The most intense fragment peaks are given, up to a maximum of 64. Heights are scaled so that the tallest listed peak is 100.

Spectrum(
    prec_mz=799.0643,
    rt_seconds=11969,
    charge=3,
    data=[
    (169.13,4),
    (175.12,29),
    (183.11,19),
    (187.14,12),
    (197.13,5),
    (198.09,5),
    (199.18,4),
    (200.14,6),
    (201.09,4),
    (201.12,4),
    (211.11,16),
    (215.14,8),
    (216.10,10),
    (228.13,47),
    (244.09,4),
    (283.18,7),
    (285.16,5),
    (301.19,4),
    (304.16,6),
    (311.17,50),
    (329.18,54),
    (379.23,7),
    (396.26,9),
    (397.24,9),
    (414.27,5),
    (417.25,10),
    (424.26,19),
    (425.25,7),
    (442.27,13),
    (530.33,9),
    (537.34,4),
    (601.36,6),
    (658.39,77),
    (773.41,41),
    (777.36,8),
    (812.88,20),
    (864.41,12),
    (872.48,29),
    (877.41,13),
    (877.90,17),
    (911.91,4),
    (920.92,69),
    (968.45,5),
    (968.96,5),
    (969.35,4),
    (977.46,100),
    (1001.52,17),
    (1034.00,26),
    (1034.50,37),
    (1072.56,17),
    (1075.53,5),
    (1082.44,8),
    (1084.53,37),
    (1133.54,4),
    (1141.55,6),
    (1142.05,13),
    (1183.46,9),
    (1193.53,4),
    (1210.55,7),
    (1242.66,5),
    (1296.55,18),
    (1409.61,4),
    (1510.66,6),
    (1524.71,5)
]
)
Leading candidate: LNTIISEAC(cam)EGLAEVDGALIER with a sodium ion in place of a proton (+21.982 Da); the site is not settled, fairly confident, 90%
Precursor neutral mass: 2394.171 Da
Ions assigned: 175.12 = y1+ | 183.11 = int IS-H2O | 187.14 = int TI-CO | 197.13 = int TI-H2O | 198.09 = int NT-H2O | 200.14 = a2+ | 201.09 = int EA | 201.12 = int IS | 211.11 = b2-NH3+ | 215.14 = int TI | 216.10 = int NT | 228.13 = b2+ | 244.09 = int DGA | 301.19 = y5++ | 304.16 = y2+ | 311.17 = b3-H2O+ | 329.18 = b3+ | 414.27 = a4+ | 417.25 = y3+ | 424.26 = b4-H2O+ | 442.27 = b4+ | 530.33 = y4+ | 537.34 = b5-H2O+ | 601.36 = y5+ | 658.39 = y6+ | 773.41 = y7+ | 777.36 = y14++ | 812.88 = y15++ | 872.48 = y8+ | 877.41 = y16++ | 877.90 = y16++ isotope | 911.91 = y17-H2O++ | 920.92 = y17++ | 977.46 = y18++ | 1001.52 = y9+ | 1034.00 = y19++ | 1034.50 = y19++ isotope | 1072.56 = y10+ | 1084.53 = y20++ | 1141.55 = y21++ | 1142.05 = y21++ isotope | 1210.55 = b11+ | 1242.66 = y12+

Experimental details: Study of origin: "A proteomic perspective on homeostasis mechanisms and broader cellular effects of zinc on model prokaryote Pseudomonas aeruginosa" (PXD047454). The sample comes from Pseudomonas aeruginosa PAO1. The sample: material: cells; medium: M9 minimal medium; time: 16 h (mid-log phase). Protein digestion was performed with trypsin. Measured on Q Exactive.